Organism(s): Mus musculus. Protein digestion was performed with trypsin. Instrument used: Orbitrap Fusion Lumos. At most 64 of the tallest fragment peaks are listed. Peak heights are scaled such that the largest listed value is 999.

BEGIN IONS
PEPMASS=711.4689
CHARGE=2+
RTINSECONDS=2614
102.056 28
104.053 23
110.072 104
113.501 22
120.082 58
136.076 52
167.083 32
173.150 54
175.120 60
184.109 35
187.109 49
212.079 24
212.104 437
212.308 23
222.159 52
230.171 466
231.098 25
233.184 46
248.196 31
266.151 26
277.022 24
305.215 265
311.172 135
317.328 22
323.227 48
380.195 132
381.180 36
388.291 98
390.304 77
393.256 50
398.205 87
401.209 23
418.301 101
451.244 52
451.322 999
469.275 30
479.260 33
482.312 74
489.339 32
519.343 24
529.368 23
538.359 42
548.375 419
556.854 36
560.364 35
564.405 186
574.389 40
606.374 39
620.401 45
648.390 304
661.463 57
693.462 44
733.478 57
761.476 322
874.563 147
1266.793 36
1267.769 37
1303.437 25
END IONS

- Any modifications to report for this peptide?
  Yes. Mods: a TMTpro tag on the N-terminus and a TMTpro tag on K7.

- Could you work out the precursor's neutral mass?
  Evaluating 2 × (m/z − 1.00728) gives 1420.923 Da.

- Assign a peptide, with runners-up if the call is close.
  [TMTpro]-LTEIIPK[TMTpro]
ID confidence: confident, 99%
Other candidates: none

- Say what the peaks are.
  451.322 y1
548.375 y2
661.463 y3
418.301 b1
519.343 b2
648.390 b3
761.476 b4
874.563 b5
390.304 a1
620.401 a3
733.478 a4
231.098 int TE
102.056 immonium E
305.215 intact tag

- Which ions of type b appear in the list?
  b1, b2, b3, b4 and b5.

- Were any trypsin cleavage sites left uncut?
  Missed sites: 0.

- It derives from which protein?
  Integrin beta-2 (Itgb2, P11835), residues 334 to 340.